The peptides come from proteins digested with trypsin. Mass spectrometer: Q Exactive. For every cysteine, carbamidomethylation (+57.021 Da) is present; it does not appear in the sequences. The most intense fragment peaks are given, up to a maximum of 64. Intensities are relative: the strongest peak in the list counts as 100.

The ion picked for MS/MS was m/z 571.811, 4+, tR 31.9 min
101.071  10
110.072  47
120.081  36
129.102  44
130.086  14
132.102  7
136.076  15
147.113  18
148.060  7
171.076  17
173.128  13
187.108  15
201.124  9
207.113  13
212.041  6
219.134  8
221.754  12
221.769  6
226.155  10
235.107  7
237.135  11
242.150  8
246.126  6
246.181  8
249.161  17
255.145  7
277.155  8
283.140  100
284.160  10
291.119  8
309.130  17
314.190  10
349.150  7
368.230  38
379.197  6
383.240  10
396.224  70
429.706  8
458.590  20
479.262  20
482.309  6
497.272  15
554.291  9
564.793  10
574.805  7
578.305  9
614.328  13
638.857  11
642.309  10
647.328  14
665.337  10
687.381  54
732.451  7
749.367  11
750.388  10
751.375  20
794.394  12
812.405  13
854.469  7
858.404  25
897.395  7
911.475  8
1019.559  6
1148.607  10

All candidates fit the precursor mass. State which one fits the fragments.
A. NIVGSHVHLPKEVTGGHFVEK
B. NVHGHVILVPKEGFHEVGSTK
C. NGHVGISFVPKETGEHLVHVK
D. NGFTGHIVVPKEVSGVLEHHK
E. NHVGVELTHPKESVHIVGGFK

C.

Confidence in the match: 0.99
What each peak is:
- 110.072: H immonium
- 120.081: F immonium
- 129.102: y1-H2O
- 130.086: y1-NH3
- 147.113: y1
- 246.181: y2
- 291.119: b3-H2O
- 309.130: b3
- 383.240: y3
- 458.590: y12^3
- 479.262: internal EHLV
- 482.309: y4
- 574.805: y10^2
- 578.305: b6
- 638.857: y11^2
- 642.309: internal PKETGE
- 647.328: b7-H2O
- 665.337: b7
- 687.381: y12^2
- 732.451: y6
- 794.394: b8-H2O
- 812.405: b8
- 911.475: b9
- 1019.559: y9
- 1148.607: y10